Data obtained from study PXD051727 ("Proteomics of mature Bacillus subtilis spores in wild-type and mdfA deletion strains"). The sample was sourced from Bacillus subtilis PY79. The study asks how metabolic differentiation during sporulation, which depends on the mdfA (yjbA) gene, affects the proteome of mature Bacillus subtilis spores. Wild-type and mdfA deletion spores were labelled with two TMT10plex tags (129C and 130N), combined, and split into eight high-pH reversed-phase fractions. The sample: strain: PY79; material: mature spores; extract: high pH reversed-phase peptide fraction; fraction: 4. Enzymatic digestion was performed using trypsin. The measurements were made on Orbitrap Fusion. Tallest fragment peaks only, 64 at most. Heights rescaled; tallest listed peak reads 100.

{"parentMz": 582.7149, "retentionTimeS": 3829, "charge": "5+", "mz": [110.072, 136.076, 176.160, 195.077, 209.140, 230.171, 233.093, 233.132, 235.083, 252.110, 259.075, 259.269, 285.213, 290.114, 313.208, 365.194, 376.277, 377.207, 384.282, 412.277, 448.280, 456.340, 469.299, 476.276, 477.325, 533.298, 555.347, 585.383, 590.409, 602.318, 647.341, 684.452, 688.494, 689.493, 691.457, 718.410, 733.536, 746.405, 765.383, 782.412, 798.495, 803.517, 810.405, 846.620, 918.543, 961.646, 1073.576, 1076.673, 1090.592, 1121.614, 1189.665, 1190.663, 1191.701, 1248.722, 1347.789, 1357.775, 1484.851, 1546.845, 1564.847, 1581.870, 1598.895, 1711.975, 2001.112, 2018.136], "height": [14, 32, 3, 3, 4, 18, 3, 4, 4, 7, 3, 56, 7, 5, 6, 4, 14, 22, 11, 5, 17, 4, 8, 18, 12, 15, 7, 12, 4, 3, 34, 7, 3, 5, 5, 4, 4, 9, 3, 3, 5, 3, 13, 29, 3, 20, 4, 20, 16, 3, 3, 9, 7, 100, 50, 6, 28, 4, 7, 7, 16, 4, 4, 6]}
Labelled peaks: y1 +K(tmt) at 376.277, y2 +K(tmt) at 733.536, y3 +L at 846.620, y4 +D at 961.646, y5 +D at 1076.673, y6 +D at 1191.701, y7 +G at 1248.722, y8 +V at 1347.789, y9 +H at 1484.851, y10 +N at 1598.895, y11 +L at 1711.975, b1 +(tmt)-M(ox) at 377.207, b2 +V at 476.276, b3 +G at 533.298, b4 +N at 647.341, b5 +Y at 810.405, y10-NH3 at 1581.870, b2-CH4SO at 412.277, b3-CH4SO at 469.299, b5-CH4SO at 746.405, a2 at 448.280, a5 at 782.412, int(NH) at 252.110, int(LNH) at 365.194, immonium H at 110.072, immonium Y at 136.076, intact tag at 230.171
Interpretation: (tmt)-M(ox)VGNYQM(ox)LLNHVGDDDLK(tmt)K(tmt)
Match probability: 99%
PTMs: a TMT 6/10/11-plex tag on the N-terminus, oxidation on M1, oxidation on M7, a TMT 6/10/11-plex tag on K18 and a TMT 6/10/11-plex tag on K19; Precursor mass error: -0.5 ppm; Share of listed intensity explained: 67%; Backbone bonds with an ion: 16 of 18; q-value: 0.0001
Further peaks fit a co-eluting peptide: (tmt)-LLEVNQETITK(tmt), 3+, precursor 582.69. Ions: b2 at 456.340, y2 at 477.325, b3 at 585.383, y3 at 590.409, b4 at 684.452, y4 at 691.457, b5 at 798.495